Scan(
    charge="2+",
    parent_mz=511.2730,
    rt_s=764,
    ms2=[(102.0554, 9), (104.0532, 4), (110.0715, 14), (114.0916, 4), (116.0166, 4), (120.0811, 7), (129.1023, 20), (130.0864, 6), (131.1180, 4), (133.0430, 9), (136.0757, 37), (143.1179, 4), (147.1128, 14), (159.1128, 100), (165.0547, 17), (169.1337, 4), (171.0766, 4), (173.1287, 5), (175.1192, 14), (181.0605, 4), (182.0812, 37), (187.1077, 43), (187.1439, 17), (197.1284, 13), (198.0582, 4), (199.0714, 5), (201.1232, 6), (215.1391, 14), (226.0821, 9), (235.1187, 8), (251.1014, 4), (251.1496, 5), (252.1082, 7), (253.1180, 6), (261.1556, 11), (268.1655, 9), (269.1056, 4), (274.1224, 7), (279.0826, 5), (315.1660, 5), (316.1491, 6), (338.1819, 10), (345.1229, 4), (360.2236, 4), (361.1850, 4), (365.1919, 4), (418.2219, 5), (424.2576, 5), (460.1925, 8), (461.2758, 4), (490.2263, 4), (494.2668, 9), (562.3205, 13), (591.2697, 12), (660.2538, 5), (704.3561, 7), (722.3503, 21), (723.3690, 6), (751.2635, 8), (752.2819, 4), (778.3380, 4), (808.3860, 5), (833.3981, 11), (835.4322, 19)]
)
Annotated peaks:
  129.1023 y1-H2O
  130.0864 y1-NH3
  133.0430 imm. C(cam)
  147.1128 y1
  159.1128 a2
  187.1077 b2
  261.1556 y2
  315.1660 internal TVN
  360.2236 y3
  418.2219 y7++
  461.2758 y4
  562.3205 y5
  722.3503 y6
  835.4322 y7
Putative peptide: SVIC(cam)TTVNK
Match probability: 0.99
Formula: C42H76N12O15S
Error: +4.0 ppm
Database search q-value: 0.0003
Specificity: one end was not made by the enzyme

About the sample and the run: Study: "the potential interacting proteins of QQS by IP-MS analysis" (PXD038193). Taxon: Arabidopsis thaliana. Protein cleavage by trypsin. The instrument in this experiment was LTQ; ions were fragmented by HCD.